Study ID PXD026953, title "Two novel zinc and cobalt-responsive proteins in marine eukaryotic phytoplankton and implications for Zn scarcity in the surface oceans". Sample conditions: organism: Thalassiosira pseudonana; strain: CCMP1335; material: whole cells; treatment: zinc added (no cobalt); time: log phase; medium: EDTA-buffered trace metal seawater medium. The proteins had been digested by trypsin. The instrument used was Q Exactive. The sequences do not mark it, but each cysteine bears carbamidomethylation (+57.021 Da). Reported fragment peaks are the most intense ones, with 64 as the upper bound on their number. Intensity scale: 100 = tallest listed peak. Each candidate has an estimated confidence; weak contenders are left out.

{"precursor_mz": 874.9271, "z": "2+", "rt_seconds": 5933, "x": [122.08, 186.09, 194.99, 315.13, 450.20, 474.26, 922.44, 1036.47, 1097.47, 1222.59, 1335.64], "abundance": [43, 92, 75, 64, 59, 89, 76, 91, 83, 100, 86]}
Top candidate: GQEVLSVNGTSVQGMDK
Confidence in the match: 0.90
Formula: C71H121N21O28S; Error: -0.8 ppm; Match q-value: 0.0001; Source protein: PDZ domain-containing protein (THAPSDRAFT_21595, B8BWS4); Residues: 788-804; Order not fixed by the main ion series: G1-Q2, L5-V7, G9-Q13, G14-K17
Fragment annotation:
m/z 450.20: y4
m/z 922.44: y9
m/z 1036.47: y10
m/z 1335.64: y13
m/z 186.09: b2
m/z 315.13: b3